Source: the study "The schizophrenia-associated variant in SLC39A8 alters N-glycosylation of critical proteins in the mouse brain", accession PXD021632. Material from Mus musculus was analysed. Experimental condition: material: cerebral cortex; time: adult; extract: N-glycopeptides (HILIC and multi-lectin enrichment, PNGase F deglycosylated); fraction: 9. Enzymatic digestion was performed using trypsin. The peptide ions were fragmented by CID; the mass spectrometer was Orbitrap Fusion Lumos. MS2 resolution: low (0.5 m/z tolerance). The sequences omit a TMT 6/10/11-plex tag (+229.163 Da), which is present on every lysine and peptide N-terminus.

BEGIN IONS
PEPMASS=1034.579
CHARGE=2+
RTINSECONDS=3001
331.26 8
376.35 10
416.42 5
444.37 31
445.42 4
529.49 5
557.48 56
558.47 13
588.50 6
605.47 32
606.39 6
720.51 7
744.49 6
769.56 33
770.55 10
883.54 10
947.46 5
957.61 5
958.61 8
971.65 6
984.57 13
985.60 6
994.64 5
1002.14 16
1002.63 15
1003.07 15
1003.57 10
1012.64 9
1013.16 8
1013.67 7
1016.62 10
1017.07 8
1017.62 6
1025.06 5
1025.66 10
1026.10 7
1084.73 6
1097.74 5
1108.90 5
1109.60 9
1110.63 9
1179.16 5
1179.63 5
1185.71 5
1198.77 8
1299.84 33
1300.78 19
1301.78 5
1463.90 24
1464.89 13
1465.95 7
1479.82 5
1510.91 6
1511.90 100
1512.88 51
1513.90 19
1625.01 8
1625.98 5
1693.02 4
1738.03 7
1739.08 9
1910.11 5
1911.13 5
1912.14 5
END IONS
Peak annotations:
- y1 +K, 376.35
- y3 +TQ, 605.47
- y4 +D, 720.51
- y5 +Y, 883.54
- y6 +T, 984.57
- y7 +L, 1097.74
- y8 +T, 1198.77
- y9 +T, 1299.84
- y11 +PN(+0.98), 1511.90
- y12 +L, 1625.01
- y13 +L, 1738.03
- b1 +T, 331.26
- b2 +L, 444.37
- b3 +L, 557.48
- b5 +PN(+0.98), 769.56
- b7 +TT, 971.65
- b8 +L, 1084.73
- b9 +T, 1185.71
- b11 +YD, 1463.90
- b13 +TQ, 1693.02
- y3-17, 588.50
- a2, 416.42
- a3, 529.49
- p-18^2+, 1025.66
- b2 M+1, 445.42
- b3 M+1, 558.47
- y3 M+1, 606.39
- b5 M+1, 770.55
- y6 M+1, 985.60
- y9 M+1, 1300.78
- b11 M+1, 1464.89
- y11 M+1, 1512.88
- y12 M+1, 1625.98
- y13 M+1, 1739.08
Assignment: TLLPN(+0.98)TTLTYDTQK
Reliability: firm, 98%
Mods: deamidation on N5; Calculated monoisotopic mass: 2067.1505 Da; Explained intensity: 71%; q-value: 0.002; Protein: Glutamate receptor ionotropic, kainate 2 (Grik2, P39087); Location: 69-82; Observed mass: 2067.143 Da; Stretches of unproven order: P4-N5, T12-Q13